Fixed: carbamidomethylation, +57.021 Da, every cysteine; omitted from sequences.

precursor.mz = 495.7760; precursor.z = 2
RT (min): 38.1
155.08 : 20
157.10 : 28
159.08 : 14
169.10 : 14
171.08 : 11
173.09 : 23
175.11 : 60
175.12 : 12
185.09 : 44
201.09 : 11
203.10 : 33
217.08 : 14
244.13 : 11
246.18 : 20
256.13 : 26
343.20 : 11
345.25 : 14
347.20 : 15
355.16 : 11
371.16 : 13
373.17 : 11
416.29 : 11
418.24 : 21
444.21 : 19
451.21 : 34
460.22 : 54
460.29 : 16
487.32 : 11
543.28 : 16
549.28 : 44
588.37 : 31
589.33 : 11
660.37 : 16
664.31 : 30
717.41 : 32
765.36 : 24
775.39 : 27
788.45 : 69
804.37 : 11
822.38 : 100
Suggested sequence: TTAETAAVVK (very strong, 99%)
PTMs: none | Elemental formula: C42H75N11O16 | Monoisotopic mass: 989.5393 Da | Mass error: -1.9 ppm | Explained intensity: 39% | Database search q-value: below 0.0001 | Protein's organism: Ruegeria pomeroyi
Peak labels: 175.11 = a(2), 185.09 = b(2)-H2O, 203.10 = b(2), 244.13 = int TAA, 246.18 = y(2), 256.13 = b(3)-H2O, 343.20 = int TAAV, 345.25 = y(3), 373.17 = int AETA, 416.29 = y(4), 487.32 = y(5), 588.37 = y(6), 717.41 = y(7), 788.45 = y(8)
Further peaks fit a co-eluting peptide: APGTDMATAR (2+), giving 169.10 = b(2), 175.12 = y(1), 347.20 = y(3), 418.24 = y(4), 549.28 = y(5), 664.31 = y(6), 765.36 = y(7), 822.38 = y(8)

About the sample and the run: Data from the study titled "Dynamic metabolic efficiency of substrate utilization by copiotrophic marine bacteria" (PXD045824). Species listed for the study: Alteromonas macleodii and Ruegeria pomeroyi DSS-3. Sample details: strain: DSS-3; material: cells; medium: acetate. Proteins were digested with trypsin. The instrument used was Orbitrap Fusion.